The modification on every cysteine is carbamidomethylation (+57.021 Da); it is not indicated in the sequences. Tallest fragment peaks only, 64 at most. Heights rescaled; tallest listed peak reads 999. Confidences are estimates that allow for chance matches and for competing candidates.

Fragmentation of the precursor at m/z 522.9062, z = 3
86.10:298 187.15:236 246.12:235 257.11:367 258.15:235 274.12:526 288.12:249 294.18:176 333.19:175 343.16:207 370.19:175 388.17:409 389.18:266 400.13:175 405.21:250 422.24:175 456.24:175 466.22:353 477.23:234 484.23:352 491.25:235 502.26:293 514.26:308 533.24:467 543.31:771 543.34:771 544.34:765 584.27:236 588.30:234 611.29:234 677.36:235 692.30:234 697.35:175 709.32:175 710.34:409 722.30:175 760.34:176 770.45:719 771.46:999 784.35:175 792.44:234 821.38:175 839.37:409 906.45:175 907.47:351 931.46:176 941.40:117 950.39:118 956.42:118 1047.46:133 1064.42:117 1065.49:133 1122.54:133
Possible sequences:
1. ADTLTPEECQQFK (99%)
Modifications: only the fixed ones | Monoisotopic mass: 1565.7032 Da | Intensity explained: 21% | From protein: Septin-7 (SEPTIN7, Q16181) | Protein positions: 196-208 | Protein's organism: Homo sapiens | Order not shown by the fragments: A1-T3, L4-T5, P6-E7, C9-Q10, F12-K13
Assigned peaks:
86.10 298 immonium L/I
187.15 236 none
246.12 235 none
257.11 367 none
258.15 235 none
274.12 526 none
288.12 249 b3
294.18 176 y2
333.19 175 none
343.16 207 none
370.19 175 none
388.17 409 none
389.18 266 none
400.13 175 none
405.21 250 y3-17
422.24 175 y3
456.24 175 none
466.22 353 none
477.23 234 none
484.23 352 none
491.25 235 none
502.26 293 b5
514.26 308 none
533.24 467 y8^2
543.31 771 none
543.34 771 none
544.34 765 none
584.27 236 none
588.30 234 none
611.29 234 none
677.36 235 none
692.30 234 none
697.35 175 none
709.32 175 none
710.34 409 y5
722.30 175 none
760.34 176 none
770.45 719 none
771.46 999 none
784.35 175 none
792.44 234 none
821.38 175 y6-18
839.37 409 y6
906.45 175 none
907.47 351 none
931.46 176 none
941.40 117 none
950.39 118 y7-18
956.42 118 none
1047.46 133 y8-18
1064.42 117 none
1065.49 133 y8
1122.54 133 none

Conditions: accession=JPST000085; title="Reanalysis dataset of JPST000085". Sample: Homo sapiens. Experimental condition: strain: 585A1 induced pluripotent stem cell line; material: cells. The sample was digested using trypsin. Acquisition was done on TripleTOF 5600.